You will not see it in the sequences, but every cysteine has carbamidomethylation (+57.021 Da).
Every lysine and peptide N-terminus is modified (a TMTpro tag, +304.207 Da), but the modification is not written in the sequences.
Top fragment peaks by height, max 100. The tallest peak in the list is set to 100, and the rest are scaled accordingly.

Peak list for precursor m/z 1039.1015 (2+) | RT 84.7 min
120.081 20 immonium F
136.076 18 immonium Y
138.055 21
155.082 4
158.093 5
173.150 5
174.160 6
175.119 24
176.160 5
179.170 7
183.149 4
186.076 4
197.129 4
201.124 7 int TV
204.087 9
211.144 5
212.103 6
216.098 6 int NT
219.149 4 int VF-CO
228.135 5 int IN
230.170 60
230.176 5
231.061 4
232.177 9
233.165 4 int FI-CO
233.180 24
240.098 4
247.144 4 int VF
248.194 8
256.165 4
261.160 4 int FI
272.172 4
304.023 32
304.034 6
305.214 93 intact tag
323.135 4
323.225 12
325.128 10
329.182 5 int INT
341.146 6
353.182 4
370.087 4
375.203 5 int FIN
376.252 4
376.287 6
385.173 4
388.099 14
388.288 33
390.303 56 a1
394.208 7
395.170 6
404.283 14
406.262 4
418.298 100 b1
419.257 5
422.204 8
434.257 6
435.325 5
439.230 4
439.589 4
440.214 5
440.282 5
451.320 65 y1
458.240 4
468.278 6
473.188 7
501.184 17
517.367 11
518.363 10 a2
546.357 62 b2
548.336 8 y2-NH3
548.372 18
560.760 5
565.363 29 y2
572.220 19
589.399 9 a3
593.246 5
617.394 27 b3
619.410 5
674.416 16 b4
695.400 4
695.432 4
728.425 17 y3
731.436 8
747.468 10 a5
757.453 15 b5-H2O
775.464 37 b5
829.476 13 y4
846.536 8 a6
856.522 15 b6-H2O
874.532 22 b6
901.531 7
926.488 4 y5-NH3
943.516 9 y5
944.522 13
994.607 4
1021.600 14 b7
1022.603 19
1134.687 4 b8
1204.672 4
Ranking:
1. LQAGTVFINTYNK (prob. 99%)
Elemental formula: C83[13C]14H155N19[15N]4O26
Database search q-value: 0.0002

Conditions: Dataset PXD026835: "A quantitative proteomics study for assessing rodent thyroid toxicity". Sampled organism(s): Rattus norvegicus. Conditions of this sample: strain: Wistar (RjHan:WI), male; material: liver; fraction: 2. Proteolytic enzyme: trypsin. The fragmentation method was HCD, and the measurements were made on Q Exactive HF.